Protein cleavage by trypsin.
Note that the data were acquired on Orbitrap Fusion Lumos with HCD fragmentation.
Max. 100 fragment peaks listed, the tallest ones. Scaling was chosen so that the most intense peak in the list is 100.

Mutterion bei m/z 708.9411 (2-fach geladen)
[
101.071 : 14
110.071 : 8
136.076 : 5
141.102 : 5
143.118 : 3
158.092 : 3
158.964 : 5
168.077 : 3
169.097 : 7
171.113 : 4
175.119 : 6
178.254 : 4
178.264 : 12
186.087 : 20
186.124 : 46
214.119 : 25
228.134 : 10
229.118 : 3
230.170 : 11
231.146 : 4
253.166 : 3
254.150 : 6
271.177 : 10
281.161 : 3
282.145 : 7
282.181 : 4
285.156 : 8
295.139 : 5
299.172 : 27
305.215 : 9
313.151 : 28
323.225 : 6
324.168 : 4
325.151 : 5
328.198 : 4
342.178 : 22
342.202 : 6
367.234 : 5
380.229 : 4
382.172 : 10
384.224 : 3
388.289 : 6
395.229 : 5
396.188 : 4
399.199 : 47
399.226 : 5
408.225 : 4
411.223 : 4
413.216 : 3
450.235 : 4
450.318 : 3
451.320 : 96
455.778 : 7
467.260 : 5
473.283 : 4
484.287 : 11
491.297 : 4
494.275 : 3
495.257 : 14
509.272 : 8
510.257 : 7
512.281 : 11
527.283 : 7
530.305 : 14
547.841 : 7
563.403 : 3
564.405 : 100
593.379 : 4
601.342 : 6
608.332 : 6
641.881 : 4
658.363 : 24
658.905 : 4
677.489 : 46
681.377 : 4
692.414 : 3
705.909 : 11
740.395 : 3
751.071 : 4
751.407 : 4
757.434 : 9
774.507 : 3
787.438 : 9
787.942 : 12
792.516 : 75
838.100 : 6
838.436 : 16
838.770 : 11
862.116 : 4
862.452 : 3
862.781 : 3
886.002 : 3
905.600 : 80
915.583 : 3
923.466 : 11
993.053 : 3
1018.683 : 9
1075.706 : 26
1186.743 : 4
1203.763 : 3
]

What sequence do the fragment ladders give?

The precursor is at m/z 708.9411, its charge is 2+, and its neutral mass is 1415.868 Da.

Here is the y series, read from the C-terminus and starting from water plus a proton (19.018):
y1 451.320: +432.302 = K(+304.21)
y2 564.405: +113.085 = L/I
y3 677.489: +113.084 = L/I
y4 792.516: +115.027 = D
y5 905.600: +113.084 = L/I
y6 1018.683: +113.083 = L/I
y7 1075.706: +57.023 = G
y8 1203.763: +128.057 = Q
Taking the last y ion from MH+ leaves 213.11 = maybe G + R, or N + V; order not shown

The b ladder begins at 1.007 (a proton) and is read from the N-terminus:
b2 214.119: +213.112 = maybe G + R, or N + V; order not shown
b3 342.178: +128.059 = Q
b4 399.199: +57.021 = G
b5 512.281: +113.082 = L/I
b7 740.395: +228.114 = maybe D + L/I, or E + V; order not shown
Gap from the last b ion to MH+ - H2O: 658.47 = a gap (residues unknown)

Together the steps give (213.112 Da)QGLLDLLK[TMTpro], with each open stretch written as its mass. Leu and Ile weigh the same, so both are written L.

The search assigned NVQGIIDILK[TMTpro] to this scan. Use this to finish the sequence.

213.112 = NV (calculated 213.111)
The peptide's calculated mass is 1415.867 Da.

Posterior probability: 99%
Annotated peaks: y1 at 451.320, y2 at 564.405, y3 at 677.489, y4 at 792.516, y5 at 905.600, y6 at 1018.683, y7 at 1075.706, y8 at 1203.763, b2 at 214.119, b3 at 342.178, b4 at 399.199, b5 at 512.281, b7 at 740.395, y4-H2O at 774.507, y8-NH3 at 1186.743, y8-H2O 2+ at 593.379, b3-H2O at 324.168, b3-NH3 at 325.151, b4-NH3 at 382.172, b5-H2O at 494.275, b5-NH3 at 495.257, a2 at 186.124, a5 at 484.287, internal GI-CO at 143.118, internal QG-CO at 158.092, internal GI at 171.113, internal QG at 186.087, internal VQ at 228.134, internal ID at 229.118, internal VQG at 285.156, internal QGI at 299.172, internal IID at 342.202, internal GIID at 399.226, Imm-Q at 101.071, cleaved tag at 305.215